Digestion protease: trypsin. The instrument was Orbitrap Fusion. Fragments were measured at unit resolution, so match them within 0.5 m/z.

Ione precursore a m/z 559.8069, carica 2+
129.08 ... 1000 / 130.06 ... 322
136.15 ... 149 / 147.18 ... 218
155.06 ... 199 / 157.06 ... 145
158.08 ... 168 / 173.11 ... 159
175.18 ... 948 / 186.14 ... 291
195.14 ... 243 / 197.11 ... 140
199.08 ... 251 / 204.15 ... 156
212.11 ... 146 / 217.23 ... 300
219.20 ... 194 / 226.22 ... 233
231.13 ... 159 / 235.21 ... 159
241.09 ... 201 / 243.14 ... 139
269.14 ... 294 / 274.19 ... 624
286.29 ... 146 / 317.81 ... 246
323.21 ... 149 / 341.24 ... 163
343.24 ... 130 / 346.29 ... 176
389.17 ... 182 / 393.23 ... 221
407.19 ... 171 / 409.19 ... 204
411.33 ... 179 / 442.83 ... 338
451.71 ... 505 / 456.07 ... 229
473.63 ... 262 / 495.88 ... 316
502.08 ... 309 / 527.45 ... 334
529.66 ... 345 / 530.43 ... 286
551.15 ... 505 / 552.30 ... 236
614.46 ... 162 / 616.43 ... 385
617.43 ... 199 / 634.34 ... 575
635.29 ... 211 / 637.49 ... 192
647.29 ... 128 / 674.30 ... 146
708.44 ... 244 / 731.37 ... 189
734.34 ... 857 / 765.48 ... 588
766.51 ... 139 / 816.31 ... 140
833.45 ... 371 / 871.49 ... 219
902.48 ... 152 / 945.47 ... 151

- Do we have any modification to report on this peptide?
  No.

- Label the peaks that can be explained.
  y1+ (175.18) | y3+ (411.33) | y5+ (637.49) | y7+ (765.48) | y8+ (902.48) | y8++ (451.71) | b2+ (217.23) | b2-H2O+ (199.08) | b4-H2O+ (393.23) | b7+ or y6+ (708.44) | precursor-H2O++ (551.15) | y7+ isotope (766.51)

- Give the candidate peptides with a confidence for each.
  TDHGALLVHR (99%)

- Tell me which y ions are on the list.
  y1, y3, y5, y7 and y8.

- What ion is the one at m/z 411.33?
  The annotation at m/z 411.33 is y3+, which stands for the last 3 residues (VHR), charge 1+.